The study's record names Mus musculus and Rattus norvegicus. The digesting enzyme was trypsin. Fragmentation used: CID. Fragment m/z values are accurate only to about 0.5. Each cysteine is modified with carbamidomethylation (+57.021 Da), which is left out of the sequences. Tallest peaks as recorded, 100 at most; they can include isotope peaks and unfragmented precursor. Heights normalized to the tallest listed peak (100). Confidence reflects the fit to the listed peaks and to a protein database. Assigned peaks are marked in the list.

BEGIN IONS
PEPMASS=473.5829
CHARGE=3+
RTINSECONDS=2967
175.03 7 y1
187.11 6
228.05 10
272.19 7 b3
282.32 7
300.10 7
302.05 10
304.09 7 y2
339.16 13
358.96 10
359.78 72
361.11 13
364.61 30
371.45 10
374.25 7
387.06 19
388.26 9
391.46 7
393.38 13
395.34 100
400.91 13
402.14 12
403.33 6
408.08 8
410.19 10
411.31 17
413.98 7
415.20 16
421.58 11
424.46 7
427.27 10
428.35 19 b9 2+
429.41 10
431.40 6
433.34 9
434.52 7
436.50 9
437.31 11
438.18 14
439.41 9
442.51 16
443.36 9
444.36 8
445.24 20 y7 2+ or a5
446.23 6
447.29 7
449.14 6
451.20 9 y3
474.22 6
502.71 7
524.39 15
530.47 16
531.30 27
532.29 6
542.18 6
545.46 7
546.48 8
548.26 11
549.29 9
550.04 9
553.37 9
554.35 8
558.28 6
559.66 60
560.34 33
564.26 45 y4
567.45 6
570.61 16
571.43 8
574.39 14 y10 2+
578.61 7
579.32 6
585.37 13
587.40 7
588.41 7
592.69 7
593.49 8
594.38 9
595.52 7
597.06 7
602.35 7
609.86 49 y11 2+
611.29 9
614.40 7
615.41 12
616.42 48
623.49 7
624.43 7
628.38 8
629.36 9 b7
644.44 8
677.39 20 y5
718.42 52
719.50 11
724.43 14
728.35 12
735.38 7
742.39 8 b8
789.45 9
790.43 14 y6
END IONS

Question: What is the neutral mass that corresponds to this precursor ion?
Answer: 1417.727 Da; that is (m/z − 1.00728) times 3.

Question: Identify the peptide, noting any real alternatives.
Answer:
1. EAASNGVLLLM(ox)ER (0.99)